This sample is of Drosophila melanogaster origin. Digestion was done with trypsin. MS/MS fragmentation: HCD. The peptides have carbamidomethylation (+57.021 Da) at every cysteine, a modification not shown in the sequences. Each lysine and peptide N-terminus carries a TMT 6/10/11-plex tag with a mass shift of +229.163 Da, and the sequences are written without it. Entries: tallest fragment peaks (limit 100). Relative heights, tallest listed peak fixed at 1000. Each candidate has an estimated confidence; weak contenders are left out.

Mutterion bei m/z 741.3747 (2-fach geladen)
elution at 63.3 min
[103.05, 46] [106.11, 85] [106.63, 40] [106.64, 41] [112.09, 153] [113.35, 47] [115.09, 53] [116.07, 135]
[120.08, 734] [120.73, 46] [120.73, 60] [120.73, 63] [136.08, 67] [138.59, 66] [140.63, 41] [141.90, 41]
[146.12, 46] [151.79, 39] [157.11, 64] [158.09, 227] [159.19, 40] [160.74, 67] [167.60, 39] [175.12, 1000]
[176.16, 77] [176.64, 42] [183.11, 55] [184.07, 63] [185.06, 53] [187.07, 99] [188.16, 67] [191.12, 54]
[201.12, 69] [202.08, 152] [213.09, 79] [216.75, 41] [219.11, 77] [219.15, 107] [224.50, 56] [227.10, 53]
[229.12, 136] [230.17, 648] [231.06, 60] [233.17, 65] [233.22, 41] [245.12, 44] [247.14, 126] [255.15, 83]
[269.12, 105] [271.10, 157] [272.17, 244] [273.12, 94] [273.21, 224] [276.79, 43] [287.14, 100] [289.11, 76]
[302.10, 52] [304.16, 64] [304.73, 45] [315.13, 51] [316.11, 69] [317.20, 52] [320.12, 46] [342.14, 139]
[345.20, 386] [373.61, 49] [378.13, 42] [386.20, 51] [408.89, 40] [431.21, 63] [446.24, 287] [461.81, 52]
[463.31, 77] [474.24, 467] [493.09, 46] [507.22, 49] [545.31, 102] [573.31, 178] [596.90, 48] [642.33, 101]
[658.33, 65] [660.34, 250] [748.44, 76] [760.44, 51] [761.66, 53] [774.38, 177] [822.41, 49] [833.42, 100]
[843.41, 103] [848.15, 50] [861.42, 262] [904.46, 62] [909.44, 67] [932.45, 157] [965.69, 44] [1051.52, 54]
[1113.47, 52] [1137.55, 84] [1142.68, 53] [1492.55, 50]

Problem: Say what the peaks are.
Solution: 112.09 imm. R-NH3, 120.08 imm. F, 157.11 y1-H2O, 158.09 y1-NH3, 175.12 y1, 184.07 SN-H2O internal, 191.12 AF-CO internal, 201.12 Q(deam)V-CO internal, 202.08 SN internal, 219.11 AF internal, 219.15 FV-CO internal, 229.12 Q(deam)V internal, 230.17 intact tag, 247.14 FV internal, 271.10 SNS-H2O internal, 273.12 NSA internal, 287.14 y2-NH3, 289.11 SNS internal, 304.16 y2, 317.20 a1, 345.20 b1, 386.20 y3-NH3, 446.24 a2, 474.24 b2, 545.31 a3, 573.31 b3, 642.33 b4-H2O, 660.34 b4, 774.38 b5, 822.41 y7, 833.42 a6, 843.41 b6-H2O, 861.42 b6, 904.46 a7, 909.44 y8, 932.45 b7, 1137.55 y10

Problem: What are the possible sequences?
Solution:
* DQ(deam)VSNSAFVER: near certain, 99%